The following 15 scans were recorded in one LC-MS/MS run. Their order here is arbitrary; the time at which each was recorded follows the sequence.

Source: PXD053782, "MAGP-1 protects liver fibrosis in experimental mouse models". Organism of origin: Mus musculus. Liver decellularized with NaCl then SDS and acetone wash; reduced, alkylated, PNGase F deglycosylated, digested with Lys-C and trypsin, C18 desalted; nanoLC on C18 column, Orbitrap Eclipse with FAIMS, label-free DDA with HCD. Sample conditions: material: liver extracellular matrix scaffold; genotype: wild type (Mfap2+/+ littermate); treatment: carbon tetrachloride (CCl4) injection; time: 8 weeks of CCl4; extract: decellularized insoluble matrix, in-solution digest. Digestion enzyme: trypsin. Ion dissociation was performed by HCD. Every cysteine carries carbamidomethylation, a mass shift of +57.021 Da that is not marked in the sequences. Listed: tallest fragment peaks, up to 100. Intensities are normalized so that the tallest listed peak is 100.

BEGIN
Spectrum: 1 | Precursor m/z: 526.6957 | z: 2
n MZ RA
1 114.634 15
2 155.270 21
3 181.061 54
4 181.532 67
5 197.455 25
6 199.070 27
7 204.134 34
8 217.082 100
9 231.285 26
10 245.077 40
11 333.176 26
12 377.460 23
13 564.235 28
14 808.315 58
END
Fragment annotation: y2 at 204.134, y3 at 333.176, y7 at 808.315, b2 at 245.077, a2 at 217.082
Candidate: DEDECAEGK
Reliability: confident, 99%
Recorded at 15.0 min

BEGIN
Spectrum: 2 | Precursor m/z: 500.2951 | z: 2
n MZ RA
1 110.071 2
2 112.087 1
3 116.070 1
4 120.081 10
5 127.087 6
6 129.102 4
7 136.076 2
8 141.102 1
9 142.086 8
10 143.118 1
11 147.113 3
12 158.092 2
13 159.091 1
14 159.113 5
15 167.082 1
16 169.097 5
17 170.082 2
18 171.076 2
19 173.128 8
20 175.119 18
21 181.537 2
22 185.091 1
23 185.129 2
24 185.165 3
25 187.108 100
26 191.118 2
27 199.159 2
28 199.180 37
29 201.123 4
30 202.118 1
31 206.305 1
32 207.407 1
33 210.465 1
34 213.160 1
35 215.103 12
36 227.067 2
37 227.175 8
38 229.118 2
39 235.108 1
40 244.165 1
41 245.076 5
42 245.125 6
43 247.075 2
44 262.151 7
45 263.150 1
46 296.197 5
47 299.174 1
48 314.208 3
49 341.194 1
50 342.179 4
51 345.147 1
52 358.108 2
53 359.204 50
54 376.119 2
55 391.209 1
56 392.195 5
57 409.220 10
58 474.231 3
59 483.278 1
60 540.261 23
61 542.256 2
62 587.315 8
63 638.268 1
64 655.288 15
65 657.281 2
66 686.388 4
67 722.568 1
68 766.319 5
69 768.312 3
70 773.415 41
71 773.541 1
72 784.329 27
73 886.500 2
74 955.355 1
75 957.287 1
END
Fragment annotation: y1 at 175.119, y2 at 262.151, y3 at 359.204, y4 at 474.231, y5 at 587.315, y6 at 686.388, y7 at 773.415, y8 at 886.500, b2 at 227.175, b3 at 314.208, y1-NH3 at 158.092, y2-NH3 at 245.125, y3-H2O at 341.194, y3-NH3 at 342.179, b3-H2O at 296.197, a2 at 199.180, immonium R-NH3 at 112.087
Candidate: LISVIDPSR
Reliability: confident, 99%
Recorded at 39.8 min

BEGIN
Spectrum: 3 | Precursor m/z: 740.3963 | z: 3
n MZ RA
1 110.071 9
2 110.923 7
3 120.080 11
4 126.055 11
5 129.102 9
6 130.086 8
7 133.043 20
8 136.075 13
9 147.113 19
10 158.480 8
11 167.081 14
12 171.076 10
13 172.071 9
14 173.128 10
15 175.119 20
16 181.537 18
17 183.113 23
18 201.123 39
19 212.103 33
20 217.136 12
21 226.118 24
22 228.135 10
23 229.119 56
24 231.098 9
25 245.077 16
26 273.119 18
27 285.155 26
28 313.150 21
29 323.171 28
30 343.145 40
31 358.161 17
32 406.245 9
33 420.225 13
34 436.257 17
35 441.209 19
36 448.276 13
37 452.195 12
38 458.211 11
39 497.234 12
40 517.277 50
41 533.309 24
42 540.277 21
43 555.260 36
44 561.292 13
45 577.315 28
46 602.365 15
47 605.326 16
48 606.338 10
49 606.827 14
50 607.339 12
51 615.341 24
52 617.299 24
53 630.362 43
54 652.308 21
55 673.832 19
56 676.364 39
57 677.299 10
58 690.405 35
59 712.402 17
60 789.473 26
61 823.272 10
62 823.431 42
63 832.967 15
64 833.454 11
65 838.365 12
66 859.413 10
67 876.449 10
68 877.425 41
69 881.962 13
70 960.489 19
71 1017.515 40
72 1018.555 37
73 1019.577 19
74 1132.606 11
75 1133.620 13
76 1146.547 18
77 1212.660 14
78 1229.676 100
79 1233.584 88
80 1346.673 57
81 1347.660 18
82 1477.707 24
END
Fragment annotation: y1 at 147.113, y4 at 448.276, y5 at 577.315, y6 at 690.405, y7 at 789.473, y11 at 1229.676, y11 2+ at 615.341, y15 2+ at 832.967, b2 at 201.123, b4 at 458.211, b5 at 555.260, b6 at 652.308, b8 at 877.425, y1-H2O at 129.102, y1-NH3 at 130.086, y11-NH3 at 1212.660, y11-H2O 2+ at 606.338, y11-NH3 2+ at 606.827, b2-H2O at 183.113, b3-H2O at 343.145, b8-H2O at 859.413, a2 at 173.128, PNT internal at 313.150, PPQ internal at 323.171, PPPQ internal at 420.225, PPQI internal at 436.257, PNTQ internal at 441.209, CPPP internal at 452.195, PPPPQ internal at 517.277, PPPQI internal at 533.309, PNTQV internal at 540.277, PPPPQI internal at 630.362, immonium C(cam) at 133.043
Candidate: ISCPPPPQIPNTQVIETTVK
Reliability: confident, 99%
Likely also present: LDETGNLMISEGHFASETIR (3+), giving y1 at 175.119, b2 at 229.119, b3 at 358.161, y5 at 605.326, y6 at 676.364, y7 at 823.431, y8 at 960.489, y9 at 1017.515, y10 at 1146.547, y11 at 1233.584, y12 at 1346.673, y13 at 1477.707
Recorded at 54.3 min

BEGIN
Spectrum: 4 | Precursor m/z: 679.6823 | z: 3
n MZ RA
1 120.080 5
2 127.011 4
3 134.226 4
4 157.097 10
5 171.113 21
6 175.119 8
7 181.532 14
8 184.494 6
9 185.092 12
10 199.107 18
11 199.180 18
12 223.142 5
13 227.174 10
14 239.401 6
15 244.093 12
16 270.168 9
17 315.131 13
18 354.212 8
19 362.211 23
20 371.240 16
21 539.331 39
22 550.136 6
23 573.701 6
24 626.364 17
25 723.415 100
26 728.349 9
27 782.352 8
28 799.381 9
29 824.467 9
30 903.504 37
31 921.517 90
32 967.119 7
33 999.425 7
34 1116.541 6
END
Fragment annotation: y1 at 175.119, y3 at 371.240, y5 at 539.331, y5 2+ at 270.168, y6 at 626.364, y7 at 723.415, y7 2+ at 362.211, y8 at 824.467, y9 at 921.517, b2 at 227.174, b6 at 728.349, b7 at 799.381, y3-NH3 at 354.212, y9-H2O at 903.504, b7-NH3 at 782.352, a2 at 199.180, PS-CO internal at 157.097, PT-CO internal at 171.113, PS internal at 185.092, PT internal at 199.107, EN internal at 244.093, NEA internal at 315.131
Candidate: LLEENEAMSVPTPSPAPVR
Reliability: confident, 99%
Recorded at 49.2 min

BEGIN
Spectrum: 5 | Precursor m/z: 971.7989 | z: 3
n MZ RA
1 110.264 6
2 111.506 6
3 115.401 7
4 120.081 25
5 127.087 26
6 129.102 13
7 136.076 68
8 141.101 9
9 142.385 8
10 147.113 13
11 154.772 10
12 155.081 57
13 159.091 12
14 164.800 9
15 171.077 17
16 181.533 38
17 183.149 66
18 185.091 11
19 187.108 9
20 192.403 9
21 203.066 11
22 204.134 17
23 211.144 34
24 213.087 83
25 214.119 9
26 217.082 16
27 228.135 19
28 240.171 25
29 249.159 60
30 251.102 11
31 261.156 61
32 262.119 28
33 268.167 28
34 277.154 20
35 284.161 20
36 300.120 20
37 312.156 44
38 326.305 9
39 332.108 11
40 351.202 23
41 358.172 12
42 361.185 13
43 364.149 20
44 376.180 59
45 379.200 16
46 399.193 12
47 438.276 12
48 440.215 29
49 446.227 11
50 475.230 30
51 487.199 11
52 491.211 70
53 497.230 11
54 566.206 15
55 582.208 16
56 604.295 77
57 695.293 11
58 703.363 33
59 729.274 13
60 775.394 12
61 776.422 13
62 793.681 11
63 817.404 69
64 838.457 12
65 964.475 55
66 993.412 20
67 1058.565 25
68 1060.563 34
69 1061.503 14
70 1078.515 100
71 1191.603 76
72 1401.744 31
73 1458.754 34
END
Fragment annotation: y1 at 147.113, y2 at 204.134, y3 at 261.156, y4 at 376.180, y5 at 491.211, y6 at 604.295, y7 at 703.363, y8 at 817.404, y9 at 964.475, y10 at 1078.515, y11 at 1191.603, y13 at 1401.744, y14 at 1458.754, b2 at 277.154, b6 at 695.293, y1-H2O at 129.102, y2-NH3 at 187.108, y4-H2O at 358.172, y10-NH3 at 1061.503, a2 at 249.159, GP-CO internal at 127.087, GP internal at 155.081, PI-CO internal at 183.149, SP internal at 185.091, SD internal at 203.066, PI internal at 211.144, PD internal at 213.087, NV internal at 214.119, SE internal at 217.082, VQ internal at 228.135, YS internal at 251.102, NF internal at 262.119, GPI internal at 268.167, SPD internal at 300.120, PDV internal at 312.156, DSE internal at 332.108, FNV internal at 361.185, SEF internal at 364.149, PDVQ internal at 440.215, NFNV internal at 475.230, immonium F at 120.081, immonium Y at 136.076
Candidate: IYSDSEFSSPDVQGPIINFNVLDDGGK
Reliability: confident, 99%
Recorded at 75.6 min

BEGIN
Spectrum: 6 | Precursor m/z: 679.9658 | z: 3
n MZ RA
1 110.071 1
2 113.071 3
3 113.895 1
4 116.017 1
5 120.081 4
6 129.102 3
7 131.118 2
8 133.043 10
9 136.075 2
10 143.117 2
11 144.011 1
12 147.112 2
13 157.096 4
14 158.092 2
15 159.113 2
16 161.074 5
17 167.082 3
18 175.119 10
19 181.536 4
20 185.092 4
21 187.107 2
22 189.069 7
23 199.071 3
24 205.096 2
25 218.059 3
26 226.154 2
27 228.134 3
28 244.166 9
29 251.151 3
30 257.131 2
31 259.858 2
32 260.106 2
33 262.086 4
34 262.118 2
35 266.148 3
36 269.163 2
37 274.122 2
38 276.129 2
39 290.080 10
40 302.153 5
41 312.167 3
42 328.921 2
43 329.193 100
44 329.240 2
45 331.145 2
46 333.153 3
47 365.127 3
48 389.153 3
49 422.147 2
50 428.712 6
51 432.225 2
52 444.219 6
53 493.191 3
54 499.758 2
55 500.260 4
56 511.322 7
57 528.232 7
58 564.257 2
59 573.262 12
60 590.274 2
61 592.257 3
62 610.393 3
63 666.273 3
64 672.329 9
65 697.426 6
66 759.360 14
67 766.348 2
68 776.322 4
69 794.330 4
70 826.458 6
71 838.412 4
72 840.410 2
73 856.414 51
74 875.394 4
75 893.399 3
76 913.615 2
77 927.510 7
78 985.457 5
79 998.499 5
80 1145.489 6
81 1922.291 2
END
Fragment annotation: y1 at 175.119, y3 at 329.193, y4 at 444.219, y5 at 573.262, y6 at 672.329, y7 at 759.360, y8 at 856.414, y8 2+ at 428.712, y9 at 985.457, y10 at 1145.489, b2 at 189.069, b3 at 302.153, b6 at 666.273, b8 at 794.330, b9 at 893.399, y1-NH3 at 158.092, y3-NH3 at 312.167, y8-H2O at 838.412, b8-H2O at 776.322, b9-H2O at 875.394, a2 at 161.074, PS-CO internal at 157.096, SV-CO internal at 159.113, PS-H2O internal at 167.082, PS internal at 185.092, SV internal at 187.107, GF internal at 205.096, CG internal at 218.059, GAV internal at 228.134, VC internal at 260.106, CE-CO internal at 262.086, GFG internal at 262.118, LC internal at 274.122, CE internal at 290.080, LCG internal at 331.145, GFGA internal at 333.153, CGF internal at 365.127, CGFG internal at 422.147, PSVED internal at 528.232, immonium F at 120.081, immonium C(cam) at 133.043
Candidate: GMLCGFGAVCEPSVEDPGR
Reliability: confident, 99%
Recorded at 55.6 min

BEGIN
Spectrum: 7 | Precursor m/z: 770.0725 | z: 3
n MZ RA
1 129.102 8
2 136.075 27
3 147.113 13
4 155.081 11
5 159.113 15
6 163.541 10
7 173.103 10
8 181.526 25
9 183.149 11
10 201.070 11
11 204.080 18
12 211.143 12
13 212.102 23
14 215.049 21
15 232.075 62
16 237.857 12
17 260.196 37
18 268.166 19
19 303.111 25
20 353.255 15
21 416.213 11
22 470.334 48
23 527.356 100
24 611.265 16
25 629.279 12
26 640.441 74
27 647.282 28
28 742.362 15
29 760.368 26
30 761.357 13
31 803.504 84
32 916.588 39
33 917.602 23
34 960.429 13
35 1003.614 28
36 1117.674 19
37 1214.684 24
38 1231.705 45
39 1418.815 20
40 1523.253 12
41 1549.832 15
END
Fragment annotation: y1 at 147.113, y2 at 260.196, y4 at 470.334, y5 at 527.356, y6 at 640.441, y7 at 803.504, y8 at 916.588, y9 at 1003.614, y11 at 1231.705, b2 at 232.075, b3 at 303.111, b7 at 647.282, b8 at 760.368, y1-H2O at 129.102, y11-NH3 at 1214.684, b8-H2O at 742.362, b10-H2O at 960.429, a2 at 204.080, GP internal at 155.081, PI-CO internal at 183.149, PI internal at 211.143, LGP internal at 268.166, immonium Y at 136.075
Candidate: ACASTGVIMSVNNSLYLGPILK
Reliability: confident, 99%
Recorded at 79.2 min

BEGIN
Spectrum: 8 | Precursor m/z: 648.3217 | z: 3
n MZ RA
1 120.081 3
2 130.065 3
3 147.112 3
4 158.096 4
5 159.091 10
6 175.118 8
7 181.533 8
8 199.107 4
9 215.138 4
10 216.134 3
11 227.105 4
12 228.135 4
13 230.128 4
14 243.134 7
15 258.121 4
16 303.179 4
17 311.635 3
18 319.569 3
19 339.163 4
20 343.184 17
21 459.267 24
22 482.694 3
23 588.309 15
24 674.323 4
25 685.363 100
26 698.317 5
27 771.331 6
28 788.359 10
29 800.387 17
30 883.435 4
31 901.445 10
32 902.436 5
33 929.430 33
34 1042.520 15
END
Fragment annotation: y1 at 175.118, y2 at 303.179, y4 at 459.267, y5 at 588.309, y6 at 685.363, y6 2+ at 343.184, y7 at 800.387, y8 at 929.430, y9 at 1042.520, b2 at 258.121, b6 at 674.323, b7 at 788.359, b8 at 901.445, b7-NH3 at 771.331, b8-H2O at 883.435, a2 at 230.128, PE-CO internal at 199.107, LE-CO internal at 215.138, PE internal at 227.105, NL internal at 228.135, LE internal at 243.134, immonium W at 159.091
Candidate: WASSLENLLEDPEGVQR
Reliability: confident, 99%
Recorded at 71.9 min

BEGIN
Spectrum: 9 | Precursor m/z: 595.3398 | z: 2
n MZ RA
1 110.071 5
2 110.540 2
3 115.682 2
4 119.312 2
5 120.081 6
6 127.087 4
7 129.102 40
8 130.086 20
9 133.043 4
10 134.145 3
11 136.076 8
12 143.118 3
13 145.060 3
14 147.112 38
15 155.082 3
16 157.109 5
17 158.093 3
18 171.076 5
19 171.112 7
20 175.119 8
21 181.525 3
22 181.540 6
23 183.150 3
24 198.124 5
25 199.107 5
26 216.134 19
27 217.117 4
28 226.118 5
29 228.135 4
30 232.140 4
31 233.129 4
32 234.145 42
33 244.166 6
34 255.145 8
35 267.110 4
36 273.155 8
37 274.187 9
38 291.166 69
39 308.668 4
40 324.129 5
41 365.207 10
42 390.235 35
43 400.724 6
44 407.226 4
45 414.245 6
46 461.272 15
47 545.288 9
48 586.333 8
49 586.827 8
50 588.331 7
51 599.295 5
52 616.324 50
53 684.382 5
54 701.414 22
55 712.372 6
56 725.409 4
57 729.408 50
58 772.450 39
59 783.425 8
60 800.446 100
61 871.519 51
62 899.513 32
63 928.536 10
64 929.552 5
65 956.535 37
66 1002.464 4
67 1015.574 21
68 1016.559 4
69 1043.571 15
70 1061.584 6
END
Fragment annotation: y1 at 147.112, y2 at 234.145, y3 at 291.166, y4 at 390.235, y5 at 461.272, b4 at 414.245, b5 at 545.288, b6 at 616.324, b6 2+ at 308.668, b7 at 729.408, b7 2+ at 365.207, b8 at 800.446, b8 2+ at 400.724, b9 at 899.513, b10 at 956.535, b11 at 1043.571, y1-H2O at 129.102, y1-NH3 at 130.086, y2-H2O at 216.134, y2-NH3 at 217.117, y3-H2O at 273.155, b6-NH3 at 599.295, b8-NH3 at 783.425, a6 at 588.331, a7 at 701.414, a8 at 772.450, a9 at 871.519, a10 at 928.536, a11 at 1015.574, precursor-H2O 2+ at 586.333, precursor-NH3 2+ at 586.827, AV-CO internal at 143.118, GS internal at 145.060, AV internal at 171.112, AVG internal at 228.135
Candidate: RGSIMALAVGSK
Reliability: confident, 99%
Recorded at 36.3 min

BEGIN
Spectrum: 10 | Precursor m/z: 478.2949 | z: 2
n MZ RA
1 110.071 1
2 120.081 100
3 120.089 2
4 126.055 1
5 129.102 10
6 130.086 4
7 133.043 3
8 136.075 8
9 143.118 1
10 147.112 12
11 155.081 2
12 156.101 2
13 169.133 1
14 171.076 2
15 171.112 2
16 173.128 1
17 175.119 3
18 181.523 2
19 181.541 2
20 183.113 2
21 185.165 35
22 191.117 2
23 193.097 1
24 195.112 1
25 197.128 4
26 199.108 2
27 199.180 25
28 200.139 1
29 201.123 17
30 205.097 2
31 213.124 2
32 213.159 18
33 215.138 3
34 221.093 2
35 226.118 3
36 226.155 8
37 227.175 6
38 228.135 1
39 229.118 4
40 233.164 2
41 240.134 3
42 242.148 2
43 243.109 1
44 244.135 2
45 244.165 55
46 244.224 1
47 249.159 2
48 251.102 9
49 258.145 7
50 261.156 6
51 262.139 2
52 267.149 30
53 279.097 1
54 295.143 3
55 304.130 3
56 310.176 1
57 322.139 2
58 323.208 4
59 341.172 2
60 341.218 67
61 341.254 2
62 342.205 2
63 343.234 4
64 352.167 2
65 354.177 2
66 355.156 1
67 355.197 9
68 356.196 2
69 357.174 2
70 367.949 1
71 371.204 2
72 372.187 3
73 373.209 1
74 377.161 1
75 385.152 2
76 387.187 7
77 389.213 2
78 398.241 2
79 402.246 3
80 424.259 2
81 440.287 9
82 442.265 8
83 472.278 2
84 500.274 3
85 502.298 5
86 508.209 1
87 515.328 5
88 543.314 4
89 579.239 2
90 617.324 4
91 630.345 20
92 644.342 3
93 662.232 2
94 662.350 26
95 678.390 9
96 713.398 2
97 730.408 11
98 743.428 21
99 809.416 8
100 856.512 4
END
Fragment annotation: y1 at 147.112, y2 at 244.165, y3 at 373.209, y5 at 543.314, y6 at 630.345, y7 at 743.428, y8 at 856.512, b2 at 213.159, y1-H2O at 129.102, y1-NH3 at 130.086, y2-H2O at 226.155, y3-H2O at 355.197, a2 at 185.165, ISG-H2O internal at 240.134, ISG internal at 258.145, SGLE internal at 387.187
Candidate: VLISGLEPK
Reliability: confident, 99%
Likely also present: FFGYTPPK (2+), giving b2 at 295.143, y3 at 341.218, b3 at 352.167, y4 at 442.265, y6 at 662.350, y7 at 809.416
Recorded at 40.7 min

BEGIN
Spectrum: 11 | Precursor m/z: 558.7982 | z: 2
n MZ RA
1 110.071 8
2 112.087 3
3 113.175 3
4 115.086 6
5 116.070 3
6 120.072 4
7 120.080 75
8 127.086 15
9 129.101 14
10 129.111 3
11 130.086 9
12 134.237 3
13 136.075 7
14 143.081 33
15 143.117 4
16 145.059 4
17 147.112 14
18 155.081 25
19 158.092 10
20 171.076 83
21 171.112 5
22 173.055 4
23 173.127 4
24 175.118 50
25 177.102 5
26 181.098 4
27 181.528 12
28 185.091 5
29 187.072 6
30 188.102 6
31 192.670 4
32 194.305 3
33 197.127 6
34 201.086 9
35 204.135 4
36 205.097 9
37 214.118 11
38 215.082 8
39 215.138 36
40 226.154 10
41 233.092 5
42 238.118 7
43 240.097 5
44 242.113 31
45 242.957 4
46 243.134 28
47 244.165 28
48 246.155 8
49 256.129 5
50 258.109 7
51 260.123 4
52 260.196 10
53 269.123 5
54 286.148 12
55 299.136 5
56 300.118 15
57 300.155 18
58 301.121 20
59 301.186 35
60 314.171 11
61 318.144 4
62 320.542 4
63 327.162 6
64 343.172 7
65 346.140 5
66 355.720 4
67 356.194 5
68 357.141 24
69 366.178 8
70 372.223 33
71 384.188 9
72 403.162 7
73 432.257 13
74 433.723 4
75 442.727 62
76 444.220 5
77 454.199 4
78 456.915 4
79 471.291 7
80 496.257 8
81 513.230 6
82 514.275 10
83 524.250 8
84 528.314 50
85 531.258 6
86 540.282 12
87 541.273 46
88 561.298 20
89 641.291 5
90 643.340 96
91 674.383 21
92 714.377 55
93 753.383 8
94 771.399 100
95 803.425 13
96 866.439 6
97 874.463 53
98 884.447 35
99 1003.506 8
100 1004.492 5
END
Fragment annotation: y1 at 175.118, y4 at 432.257, y5 at 561.298, y6 at 674.383, y7 at 803.425, y8 at 874.463, y9 at 1003.506, b2 at 243.134, b3 at 314.171, y1-NH3 at 158.092, a2 at 215.138, immonium R-NH3 at 112.087
Candidate: LEAELEAVSR
Reliability: confident, 99%
Recorded at 32.2 min

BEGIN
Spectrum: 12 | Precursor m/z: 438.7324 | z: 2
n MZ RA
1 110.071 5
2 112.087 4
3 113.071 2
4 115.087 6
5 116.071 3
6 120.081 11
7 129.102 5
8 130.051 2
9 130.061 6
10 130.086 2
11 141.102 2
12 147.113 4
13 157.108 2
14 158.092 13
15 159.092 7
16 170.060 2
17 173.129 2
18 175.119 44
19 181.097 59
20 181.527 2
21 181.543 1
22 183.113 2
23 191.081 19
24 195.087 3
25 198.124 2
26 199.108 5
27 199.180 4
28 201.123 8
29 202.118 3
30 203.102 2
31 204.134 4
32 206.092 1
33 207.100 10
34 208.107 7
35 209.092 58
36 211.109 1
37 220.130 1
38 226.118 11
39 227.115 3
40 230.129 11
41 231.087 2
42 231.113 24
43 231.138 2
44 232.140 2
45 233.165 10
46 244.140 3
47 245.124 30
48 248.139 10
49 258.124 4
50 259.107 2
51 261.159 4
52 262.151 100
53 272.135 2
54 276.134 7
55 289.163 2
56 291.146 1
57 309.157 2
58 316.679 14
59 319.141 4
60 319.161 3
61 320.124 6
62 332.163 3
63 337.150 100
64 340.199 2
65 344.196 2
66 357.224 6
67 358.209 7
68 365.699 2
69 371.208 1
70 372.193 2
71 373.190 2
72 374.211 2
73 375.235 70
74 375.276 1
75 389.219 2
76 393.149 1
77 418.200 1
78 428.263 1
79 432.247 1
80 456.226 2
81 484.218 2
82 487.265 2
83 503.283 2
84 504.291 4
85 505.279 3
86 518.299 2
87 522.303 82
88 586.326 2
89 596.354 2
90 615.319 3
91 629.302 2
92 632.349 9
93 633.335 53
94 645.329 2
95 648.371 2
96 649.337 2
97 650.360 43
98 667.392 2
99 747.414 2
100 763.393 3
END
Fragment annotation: y1 at 175.119, y2 at 262.151, y3 at 375.235, y4 at 522.303, y5 at 650.360, y6 at 747.414, y6 2+ at 374.211, b5 at 615.319, y1-H2O at 157.108, y1-NH3 at 158.092, y2-H2O at 244.140, y2-NH3 at 245.124, y3-H2O at 357.224, y3-NH3 at 358.209, y4-H2O at 504.291, y4-NH3 at 505.279, y5-H2O at 632.349, y5-NH3 at 633.335, y5-H2O 2+ at 316.679, y6-NH3 2+ at 365.699, b2-H2O at 209.092, b3-H2O at 337.150, b4-H2O at 484.218, a2 at 199.108, IS-CO internal at 173.129, IS-H2O internal at 183.113, PQ-CO internal at 198.124, IS internal at 201.123, PQ internal at 226.118, FI-CO internal at 233.165, QF-CO internal at 248.139, FI internal at 261.159, QF internal at 276.134, PQF internal at 373.190, QFI internal at 389.219, immonium R-NH3 at 112.087, immonium F at 120.081
Candidate: EPQFISR
Reliability: confident, 99%
Recorded at 25.2 min

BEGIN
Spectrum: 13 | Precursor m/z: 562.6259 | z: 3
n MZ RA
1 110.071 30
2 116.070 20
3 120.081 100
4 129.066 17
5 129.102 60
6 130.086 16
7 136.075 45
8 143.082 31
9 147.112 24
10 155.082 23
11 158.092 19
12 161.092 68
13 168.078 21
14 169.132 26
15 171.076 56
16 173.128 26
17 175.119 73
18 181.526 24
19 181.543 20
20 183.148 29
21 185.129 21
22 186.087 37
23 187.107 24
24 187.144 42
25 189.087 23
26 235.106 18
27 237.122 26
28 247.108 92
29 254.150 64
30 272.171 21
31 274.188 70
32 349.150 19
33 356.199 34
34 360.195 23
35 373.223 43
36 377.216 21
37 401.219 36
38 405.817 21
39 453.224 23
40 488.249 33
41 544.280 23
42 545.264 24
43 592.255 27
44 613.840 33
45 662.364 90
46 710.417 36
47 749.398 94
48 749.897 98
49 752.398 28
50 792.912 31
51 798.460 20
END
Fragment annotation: y1 at 175.119, y2 at 274.188, y6 at 710.417, y10 2+ at 613.840, y11 2+ at 662.364, y13 2+ at 749.398, y14 2+ at 792.912, b2 at 189.087, y1-NH3 at 158.092, b2-H2O at 171.076, a2 at 161.092, y13 2+ 13C at 749.897
Candidate: TSSSPLSCRPLPEVR
Reliability: confident, 99%
Recorded at 34.8 min

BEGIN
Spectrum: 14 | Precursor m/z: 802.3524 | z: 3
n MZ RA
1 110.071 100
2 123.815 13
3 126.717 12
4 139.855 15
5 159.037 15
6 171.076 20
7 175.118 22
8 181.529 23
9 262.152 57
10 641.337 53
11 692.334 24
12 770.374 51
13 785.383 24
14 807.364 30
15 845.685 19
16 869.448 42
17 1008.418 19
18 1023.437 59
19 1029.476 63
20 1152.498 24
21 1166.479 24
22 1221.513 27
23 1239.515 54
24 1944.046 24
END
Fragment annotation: y1 at 175.118, y2 at 262.152, y5 at 641.337, y6 at 770.374, y7 at 869.448, y8 at 1029.476, b6 at 692.334, b7 at 807.364, b9 at 1023.437, b10 at 1152.498, b11 at 1239.515, b11-H2O at 1221.513, immonium H at 110.071
Candidate: RSIGYDDTDESHCVEHIESR
Reliability: confident, 99%
Recorded at 23.7 min

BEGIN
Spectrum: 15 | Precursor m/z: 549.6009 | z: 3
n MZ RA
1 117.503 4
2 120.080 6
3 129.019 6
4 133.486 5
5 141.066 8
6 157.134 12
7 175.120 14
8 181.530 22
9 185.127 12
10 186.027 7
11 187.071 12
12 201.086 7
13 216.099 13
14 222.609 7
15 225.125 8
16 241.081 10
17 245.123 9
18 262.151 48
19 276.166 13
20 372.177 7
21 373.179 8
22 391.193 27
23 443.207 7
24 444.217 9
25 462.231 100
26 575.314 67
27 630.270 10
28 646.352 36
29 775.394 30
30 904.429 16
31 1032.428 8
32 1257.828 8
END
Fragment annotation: y1 at 175.120, y2 at 262.151, y3 at 391.193, y4 at 462.231, y5 at 575.314, y6 at 646.352, y7 at 775.394, y8 at 904.429, b2 at 187.071, b6 at 630.270, y2-NH3 at 245.123, y4-H2O at 444.217, AL-CO internal at 157.134, AL internal at 185.127, EA internal at 201.086, SQ internal at 216.099, ELE internal at 372.177
Candidate: ADVSQELEEALAESR
Reliability: confident, 99%
Recorded at 64.2 min